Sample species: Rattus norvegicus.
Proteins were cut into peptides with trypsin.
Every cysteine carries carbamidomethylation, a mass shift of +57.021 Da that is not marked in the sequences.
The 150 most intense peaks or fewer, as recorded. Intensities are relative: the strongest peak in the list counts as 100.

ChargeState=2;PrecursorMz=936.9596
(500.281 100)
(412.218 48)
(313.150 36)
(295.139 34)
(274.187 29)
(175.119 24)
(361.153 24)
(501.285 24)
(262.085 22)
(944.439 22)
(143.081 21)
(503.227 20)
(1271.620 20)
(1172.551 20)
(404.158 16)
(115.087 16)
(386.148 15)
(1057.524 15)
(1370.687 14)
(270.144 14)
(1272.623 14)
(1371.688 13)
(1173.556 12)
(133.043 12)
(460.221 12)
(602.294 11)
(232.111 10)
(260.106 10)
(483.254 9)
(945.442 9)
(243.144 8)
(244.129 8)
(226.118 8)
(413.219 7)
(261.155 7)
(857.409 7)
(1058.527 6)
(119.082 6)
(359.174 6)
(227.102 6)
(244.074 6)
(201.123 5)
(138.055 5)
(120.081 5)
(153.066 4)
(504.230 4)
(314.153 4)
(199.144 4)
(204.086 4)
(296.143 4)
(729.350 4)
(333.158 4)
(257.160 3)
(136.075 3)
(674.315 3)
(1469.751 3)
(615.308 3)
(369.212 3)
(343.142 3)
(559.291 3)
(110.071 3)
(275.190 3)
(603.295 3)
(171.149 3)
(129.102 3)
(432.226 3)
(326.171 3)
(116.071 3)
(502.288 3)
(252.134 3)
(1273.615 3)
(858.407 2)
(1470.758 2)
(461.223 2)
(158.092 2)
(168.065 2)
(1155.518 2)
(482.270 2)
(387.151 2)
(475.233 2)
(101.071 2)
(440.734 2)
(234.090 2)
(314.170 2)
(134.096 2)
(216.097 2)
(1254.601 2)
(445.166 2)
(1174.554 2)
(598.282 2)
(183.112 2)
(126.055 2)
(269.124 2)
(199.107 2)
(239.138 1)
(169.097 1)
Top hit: [+43.0058]-VTCVVVDISQNDPEVR
Confidence in the match: 0.90
Competing matches: none
Modifications: carbamylation on the N-terminus | Formula: C77H129N23O29S | Calculated mass: 1871.9047 Da | Precursor error: -0.0 ppm | Explained intensity: 74% | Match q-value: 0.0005
Annotation: 500.281: y4+, 274.187: y2+, 175.119: y1+, 361.153: internal-TCV, 501.285: y4+ 13C, 262.085: internal-TC, 944.439: y8+, 143.081: b1+, 503.227: b4+, 1271.620: y11+, 1172.551: y10+, 404.158: b3+, 115.087: a1+, 386.148: b3-H2O+, 1057.524: y9+, 1370.687: y12+, 1272.623: y11+ 13C, 1371.688: y12+ 13C, 1173.556: y10+ 13C, 133.043: Imm-C(cam), 460.221: internal-TCVV, 602.294: b5+, 232.111: internal-CV-CO, 260.106: internal-CV, 483.254: y4-NH3+, 945.442: y8+ 13C, 244.129: b2+, 226.118: b2-H2O+, 857.409: y7+, 1058.527: y9+ 13C, 359.174: internal-CVV, 227.102: internal-PE, 244.074: internal-TC-H2O, 201.123: internal-IS, 504.230: b4+ 13C, 199.144: internal-VV, 729.350: y6+, 257.160: y2-NH3+, 1469.751: y13+, 615.308: y5+, 343.142: internal-TCV-H2O, 275.190: y2+ 13C, 603.295: b5+ 13C, 171.149: internal-VV-CO, 326.171: internal-PEV, 502.288: y4+ 13C2, 1273.615: y11+ 13C2, 858.407: y7+ 13C, 1470.758: y13+ 13C, 461.223: internal-TCVV 13C, 158.092: y1-NH3+, 1155.518: y10-NH3+, 482.270: y4-H2O+, 387.151: b3-H2O+ 13C, 475.233: a4+, 101.071: Imm-Q, 234.090: internal-TC-CO, 314.170: internal-VVD, 216.097: internal-SQ, 1254.601: y11-NH3+, 445.166: internal-SQND, 1174.554: y10+ 13C2, 598.282: y5-NH3+, 183.112: internal-IS-H2O, 199.107: internal-PE-CO